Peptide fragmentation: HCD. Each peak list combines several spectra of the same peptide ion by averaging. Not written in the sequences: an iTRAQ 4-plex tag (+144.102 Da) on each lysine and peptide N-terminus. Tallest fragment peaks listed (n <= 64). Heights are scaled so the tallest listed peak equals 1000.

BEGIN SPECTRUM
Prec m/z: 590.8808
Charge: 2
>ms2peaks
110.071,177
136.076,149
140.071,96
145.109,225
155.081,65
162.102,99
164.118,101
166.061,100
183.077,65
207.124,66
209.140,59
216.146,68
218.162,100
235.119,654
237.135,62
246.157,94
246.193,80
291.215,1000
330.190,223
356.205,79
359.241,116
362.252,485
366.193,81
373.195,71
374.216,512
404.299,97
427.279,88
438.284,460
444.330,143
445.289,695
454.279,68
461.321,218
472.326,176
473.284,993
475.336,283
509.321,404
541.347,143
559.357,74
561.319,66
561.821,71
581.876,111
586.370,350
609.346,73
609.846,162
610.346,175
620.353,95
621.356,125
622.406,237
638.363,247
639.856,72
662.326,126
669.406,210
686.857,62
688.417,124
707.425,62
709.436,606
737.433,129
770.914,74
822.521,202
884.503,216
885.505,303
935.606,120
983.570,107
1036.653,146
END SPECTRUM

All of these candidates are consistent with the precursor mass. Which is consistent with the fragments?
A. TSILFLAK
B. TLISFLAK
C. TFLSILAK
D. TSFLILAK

Final answer: B, TLISFLAK. Matched ions (b and y): 7 for A, 11 for B, 5 for C and 5 for D.

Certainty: very strong, 99%
Fragment ions:
145.109  whole tag
218.162  a1
246.157  b1
291.215  y1
359.241  b2
362.252  y2
444.330  a3
472.326  b3
475.336  y3
541.347  b4-18
559.357  b4
581.876  parent-18(2+)
622.406  y4
688.417  b5-18
709.436  y5
822.521  y6
935.606  y7